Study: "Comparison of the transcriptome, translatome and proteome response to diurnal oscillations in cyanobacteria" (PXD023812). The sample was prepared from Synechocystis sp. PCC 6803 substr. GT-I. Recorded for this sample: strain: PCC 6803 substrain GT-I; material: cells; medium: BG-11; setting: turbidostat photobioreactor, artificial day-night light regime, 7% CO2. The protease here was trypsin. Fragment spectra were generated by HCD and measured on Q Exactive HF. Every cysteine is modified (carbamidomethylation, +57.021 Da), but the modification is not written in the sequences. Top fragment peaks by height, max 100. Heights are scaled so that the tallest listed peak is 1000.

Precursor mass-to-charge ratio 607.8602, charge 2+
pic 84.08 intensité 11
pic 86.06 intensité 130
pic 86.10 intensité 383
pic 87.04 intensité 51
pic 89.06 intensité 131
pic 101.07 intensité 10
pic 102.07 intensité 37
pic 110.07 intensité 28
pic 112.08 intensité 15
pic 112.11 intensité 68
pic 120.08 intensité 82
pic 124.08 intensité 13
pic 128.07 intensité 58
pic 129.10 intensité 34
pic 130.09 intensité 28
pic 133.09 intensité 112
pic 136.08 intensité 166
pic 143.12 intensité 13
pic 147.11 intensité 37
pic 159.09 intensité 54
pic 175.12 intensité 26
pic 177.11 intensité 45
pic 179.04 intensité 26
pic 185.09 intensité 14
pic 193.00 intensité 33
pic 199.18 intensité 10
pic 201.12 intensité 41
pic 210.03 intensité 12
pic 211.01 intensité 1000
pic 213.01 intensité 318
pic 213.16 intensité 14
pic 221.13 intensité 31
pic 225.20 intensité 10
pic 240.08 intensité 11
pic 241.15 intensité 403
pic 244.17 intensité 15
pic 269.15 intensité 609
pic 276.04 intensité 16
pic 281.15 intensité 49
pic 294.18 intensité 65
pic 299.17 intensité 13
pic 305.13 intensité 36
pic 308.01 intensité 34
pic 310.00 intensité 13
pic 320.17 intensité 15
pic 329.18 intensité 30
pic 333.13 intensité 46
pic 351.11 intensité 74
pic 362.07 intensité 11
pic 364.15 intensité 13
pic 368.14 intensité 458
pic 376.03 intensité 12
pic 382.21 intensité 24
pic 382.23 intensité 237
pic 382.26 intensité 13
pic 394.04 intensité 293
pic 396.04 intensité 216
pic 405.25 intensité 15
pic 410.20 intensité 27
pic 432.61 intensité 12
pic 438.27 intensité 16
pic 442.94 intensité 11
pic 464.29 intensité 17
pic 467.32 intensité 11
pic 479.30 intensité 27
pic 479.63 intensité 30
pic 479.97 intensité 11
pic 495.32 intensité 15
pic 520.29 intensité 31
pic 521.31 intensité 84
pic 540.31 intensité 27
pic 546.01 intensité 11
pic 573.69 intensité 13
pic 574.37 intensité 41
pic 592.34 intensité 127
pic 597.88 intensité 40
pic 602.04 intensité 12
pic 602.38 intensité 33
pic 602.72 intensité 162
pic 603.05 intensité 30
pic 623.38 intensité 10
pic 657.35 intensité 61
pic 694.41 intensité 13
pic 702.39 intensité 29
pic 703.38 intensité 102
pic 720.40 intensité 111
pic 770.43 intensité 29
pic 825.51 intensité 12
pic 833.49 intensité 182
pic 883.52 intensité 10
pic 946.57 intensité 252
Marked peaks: y1+ +K = 147.11 | y2+ +F = 294.18 | y4+ +GL = 464.29 | y5+ +G = 521.31 | y6+ +A = 592.34 | y7+ +Q = 720.40 | y8+ +L = 833.49 | y9+ +L = 946.57 | b2+ +(+26.02)-LE = 269.15 | b3+ +L = 382.23 | b4+ +L = 495.32 | b5+ +Q = 623.38 | b6+ +A = 694.41 | y1-H2O+ = 129.10 | y1-NH3+ = 130.09 | y7-NH3+ = 703.38 | a1+ = 112.11 | a2+ = 241.15 | a4+ = 467.32 | int(AGGL) = 299.17 | imm K-NH3 = 84.08 | imm L/I = 86.10 | imm Q = 101.07 | imm F = 120.08
Call: (+26.02)-LELLQAGGLFK, fairly confident
Modified residues: an acetaldehyde adduct on the N-terminus | Share of listed intensity explained: 39% | Backbone bonds with an ion: 8 of 10 | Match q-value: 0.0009 | Species: Synechocystis sp. | Precursor neutral mass: 1213.706 Da